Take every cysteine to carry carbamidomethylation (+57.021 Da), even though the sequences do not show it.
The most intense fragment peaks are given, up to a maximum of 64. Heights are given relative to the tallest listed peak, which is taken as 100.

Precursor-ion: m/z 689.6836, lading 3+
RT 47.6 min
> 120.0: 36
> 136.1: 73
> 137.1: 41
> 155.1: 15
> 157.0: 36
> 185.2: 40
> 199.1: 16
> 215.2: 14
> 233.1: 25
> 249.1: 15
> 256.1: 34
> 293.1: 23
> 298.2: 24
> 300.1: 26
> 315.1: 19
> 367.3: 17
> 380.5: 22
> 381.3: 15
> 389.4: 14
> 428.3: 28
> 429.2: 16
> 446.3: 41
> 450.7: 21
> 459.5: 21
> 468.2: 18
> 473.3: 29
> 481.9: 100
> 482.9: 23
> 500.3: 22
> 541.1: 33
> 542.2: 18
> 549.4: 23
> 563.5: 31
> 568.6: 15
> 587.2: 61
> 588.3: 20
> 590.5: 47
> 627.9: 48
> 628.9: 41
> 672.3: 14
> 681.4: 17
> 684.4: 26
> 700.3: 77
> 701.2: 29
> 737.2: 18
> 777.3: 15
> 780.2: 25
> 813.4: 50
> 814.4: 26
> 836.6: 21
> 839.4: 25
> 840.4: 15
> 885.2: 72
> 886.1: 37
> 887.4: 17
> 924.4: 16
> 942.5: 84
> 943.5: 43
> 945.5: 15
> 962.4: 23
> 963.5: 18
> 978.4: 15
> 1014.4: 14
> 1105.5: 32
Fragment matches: 155.1 -> y1 +K(+8.01), 256.1 -> y2 +T, 500.3 -> y4 +DE, 587.2 -> y5 +S, 700.3 -> y6 +L, 813.4 -> y7 +I, 942.5 -> y8 +E, 1105.5 -> y9 +Y, 777.3 -> b6, 389.4 -> b6(2+), 446.3 -> b7(2+) +N, 962.4 -> b8 +A, 481.9 -> b8(2+), 563.5 -> b9(2+) +Y, 627.9 -> b10(2+) +E, 684.4 -> b11(2+) +I, 924.4 -> y8-H2O, 945.5 -> b8-NH3, 120.0 -> Imm-F, 136.1 -> Imm-Y, 588.3 -> y5 M+1, 701.2 -> y6 M+1, 814.4 -> y7 M+1, 943.5 -> y8 M+1, 963.5 -> b8 M+1
Peptide call: K(+8.01)FHDLQNAYEILSDETK(+8.01) (prob. 99%)
Explained intensity: 50%; Cleavages seen: 10 of 16; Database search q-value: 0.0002; Source protein: DnaJ homolog 1, mitochondrial (MDJ1, P35191); Location: 101-117; Species: Saccharomyces cerevisiae

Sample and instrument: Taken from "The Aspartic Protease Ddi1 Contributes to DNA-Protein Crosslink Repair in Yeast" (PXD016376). The sample originates from Saccharomyces cerevisiae. Conditions of this sample: material: chromatin fraction. The protease used was trypsin. Spectra were acquired by HCD fragmentation; the instrument was Orbitrap Fusion. Expect fragment mass errors of up to 0.5 m/z.